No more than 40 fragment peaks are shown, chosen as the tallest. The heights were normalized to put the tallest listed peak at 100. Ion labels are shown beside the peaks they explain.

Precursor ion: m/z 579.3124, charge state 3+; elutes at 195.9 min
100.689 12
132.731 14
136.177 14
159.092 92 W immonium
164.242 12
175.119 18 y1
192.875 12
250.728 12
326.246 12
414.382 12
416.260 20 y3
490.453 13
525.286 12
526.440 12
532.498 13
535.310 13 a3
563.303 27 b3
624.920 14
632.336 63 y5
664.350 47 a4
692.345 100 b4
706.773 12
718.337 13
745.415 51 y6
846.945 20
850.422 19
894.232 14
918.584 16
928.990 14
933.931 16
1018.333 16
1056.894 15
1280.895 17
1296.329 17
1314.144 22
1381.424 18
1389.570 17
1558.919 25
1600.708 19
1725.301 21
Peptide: (tmt)-GFEEWLLSELQR
Certainty: 98%
Close rivals: -
Theoretical neutral mass: 1734.9144 Da
Precursor error: +0.6 ppm
Share of listed intensity explained: 47%
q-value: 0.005
Neutral mass: 1734.915 Da
Order taken from the database: G1-E3, W5-L6, S8-E9, L10-Q11

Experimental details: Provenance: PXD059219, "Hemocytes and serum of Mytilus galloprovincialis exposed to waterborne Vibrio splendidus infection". The sample was prepared from Mytilus galloprovincialis. The proteins were cleaved with trypsin. Instrument for these spectra: LTQ Orbitrap Elite.